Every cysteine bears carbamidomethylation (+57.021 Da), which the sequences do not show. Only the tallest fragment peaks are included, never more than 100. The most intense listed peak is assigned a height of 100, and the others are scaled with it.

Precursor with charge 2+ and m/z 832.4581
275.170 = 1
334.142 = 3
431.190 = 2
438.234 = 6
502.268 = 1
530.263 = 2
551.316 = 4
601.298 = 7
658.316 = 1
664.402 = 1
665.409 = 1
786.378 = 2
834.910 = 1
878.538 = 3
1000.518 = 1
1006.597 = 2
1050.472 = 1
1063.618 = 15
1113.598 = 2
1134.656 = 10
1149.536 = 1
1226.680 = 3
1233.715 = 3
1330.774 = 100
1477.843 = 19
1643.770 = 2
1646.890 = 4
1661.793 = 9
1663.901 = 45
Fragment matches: y_11 at 1134.66 | y_12 +V at 1233.72 | y_13 +P at 1330.77 | b_3 +EFG at 334.14 | b_4 +P at 431.19 | b_5 +V at 530.26 | a_5 at 502.27 | precursor at 1663.90
Assignment: EFGPVGIMSKAISISK
Probability: 0.60
Neutral mass: 1662.902 Da

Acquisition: In terms of species, the sample is from Mus musculus. Experimental condition: material: kidney. Digested with trypsin. Instrument for these spectra: timsTOF Pro. Charge deconvolution was applied to those fragments whose charge was readable.